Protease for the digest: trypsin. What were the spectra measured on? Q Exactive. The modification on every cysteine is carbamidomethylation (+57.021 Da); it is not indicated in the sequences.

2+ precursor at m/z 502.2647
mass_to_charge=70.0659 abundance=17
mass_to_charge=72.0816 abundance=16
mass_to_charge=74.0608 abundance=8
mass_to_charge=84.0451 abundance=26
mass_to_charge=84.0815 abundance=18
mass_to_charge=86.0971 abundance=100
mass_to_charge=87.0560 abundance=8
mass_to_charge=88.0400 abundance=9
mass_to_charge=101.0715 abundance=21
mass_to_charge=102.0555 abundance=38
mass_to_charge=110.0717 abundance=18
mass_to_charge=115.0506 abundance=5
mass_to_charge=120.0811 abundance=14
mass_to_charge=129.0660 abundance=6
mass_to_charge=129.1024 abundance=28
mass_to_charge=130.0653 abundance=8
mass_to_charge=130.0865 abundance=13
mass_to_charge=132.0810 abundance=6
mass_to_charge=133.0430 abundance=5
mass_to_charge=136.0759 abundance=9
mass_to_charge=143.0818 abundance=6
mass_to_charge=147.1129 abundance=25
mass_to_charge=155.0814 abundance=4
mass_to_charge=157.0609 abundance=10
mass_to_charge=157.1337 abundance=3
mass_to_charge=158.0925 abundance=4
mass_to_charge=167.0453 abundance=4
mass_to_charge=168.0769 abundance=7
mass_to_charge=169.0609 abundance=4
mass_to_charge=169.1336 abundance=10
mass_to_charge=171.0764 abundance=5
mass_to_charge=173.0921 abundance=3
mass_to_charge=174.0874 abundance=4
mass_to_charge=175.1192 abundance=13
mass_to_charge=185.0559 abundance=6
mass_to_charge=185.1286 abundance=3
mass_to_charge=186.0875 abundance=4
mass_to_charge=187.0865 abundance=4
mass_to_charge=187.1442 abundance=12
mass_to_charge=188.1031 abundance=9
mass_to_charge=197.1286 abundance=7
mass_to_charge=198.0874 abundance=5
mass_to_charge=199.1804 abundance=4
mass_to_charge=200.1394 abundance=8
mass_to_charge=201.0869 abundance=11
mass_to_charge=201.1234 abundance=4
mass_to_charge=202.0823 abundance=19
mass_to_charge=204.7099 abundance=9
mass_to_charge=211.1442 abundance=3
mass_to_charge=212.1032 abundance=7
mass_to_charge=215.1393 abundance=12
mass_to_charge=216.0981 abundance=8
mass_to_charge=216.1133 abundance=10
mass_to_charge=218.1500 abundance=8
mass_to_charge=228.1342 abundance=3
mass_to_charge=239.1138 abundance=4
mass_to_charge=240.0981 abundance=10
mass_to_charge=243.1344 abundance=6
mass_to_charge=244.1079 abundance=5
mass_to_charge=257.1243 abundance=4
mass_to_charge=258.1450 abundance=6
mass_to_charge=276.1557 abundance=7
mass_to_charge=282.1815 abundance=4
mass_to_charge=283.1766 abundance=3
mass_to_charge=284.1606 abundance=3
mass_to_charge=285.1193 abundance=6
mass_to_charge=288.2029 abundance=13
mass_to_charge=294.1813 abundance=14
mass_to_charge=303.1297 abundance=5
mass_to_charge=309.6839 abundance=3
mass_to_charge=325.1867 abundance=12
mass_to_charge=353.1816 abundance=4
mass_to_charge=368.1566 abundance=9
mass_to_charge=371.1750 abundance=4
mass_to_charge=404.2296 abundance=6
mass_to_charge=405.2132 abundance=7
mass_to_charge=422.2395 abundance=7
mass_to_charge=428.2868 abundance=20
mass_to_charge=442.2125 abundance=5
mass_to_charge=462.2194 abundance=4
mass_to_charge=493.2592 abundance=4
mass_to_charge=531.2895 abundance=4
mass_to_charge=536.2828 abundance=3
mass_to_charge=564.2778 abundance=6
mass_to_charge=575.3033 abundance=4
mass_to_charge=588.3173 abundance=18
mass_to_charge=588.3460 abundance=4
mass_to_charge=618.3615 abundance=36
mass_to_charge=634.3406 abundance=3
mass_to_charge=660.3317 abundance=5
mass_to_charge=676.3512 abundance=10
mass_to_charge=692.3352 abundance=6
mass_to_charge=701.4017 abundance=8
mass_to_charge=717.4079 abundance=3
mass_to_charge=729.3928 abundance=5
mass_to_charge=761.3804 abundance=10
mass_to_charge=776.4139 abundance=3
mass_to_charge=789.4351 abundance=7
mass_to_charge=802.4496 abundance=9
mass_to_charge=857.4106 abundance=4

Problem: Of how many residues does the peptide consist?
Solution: Its length is 9 residues.

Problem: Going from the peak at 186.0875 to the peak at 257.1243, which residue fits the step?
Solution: The gap amounts to 71.0368; the matching residue is alanine (A) at residue mass 71.0371.

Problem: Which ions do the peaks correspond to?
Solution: immonium P = 70.0659; immonium V = 72.0816; immonium E-18 = 84.0451; immonium K-17 = 84.0815; a1 = 101.0715; immonium E = 102.0555; immonium F = 120.0811; y1-18 = 129.1024; y1-17 = 130.0865; y1 = 147.1129; a2 = 158.0925; b2-18 = 168.0769; b2-17 = 169.0609; b2 = 186.0875; b3-18 = 239.1138; b3-17 = 240.0981; b3 = 257.1243; y2 = 294.1813; y5^2 = 309.6839; internal PVQ = 325.1867; b4-18 = 368.1566; y3-18 = 404.2296; y3-17 = 405.2132; y3 = 422.2395; precursor-18^2 = 493.2592; b6-18 = 564.2778; y5 = 618.3615; b7-18 = 692.3352; y6-18 = 729.3928; b8 = 857.4106

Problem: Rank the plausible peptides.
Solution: QGAEPVQFK, 99%

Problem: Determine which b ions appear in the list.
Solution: b2, b3 and b8.

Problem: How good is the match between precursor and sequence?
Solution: The theoretical m/z is 502.2640, which gives an error of +1.4 ppm.

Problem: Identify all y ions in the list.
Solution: y1, y2, y3 and y5.

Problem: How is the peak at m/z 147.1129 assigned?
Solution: Ion y1 is the peak at m/z 147.1129: the last residue (K), charge 1+.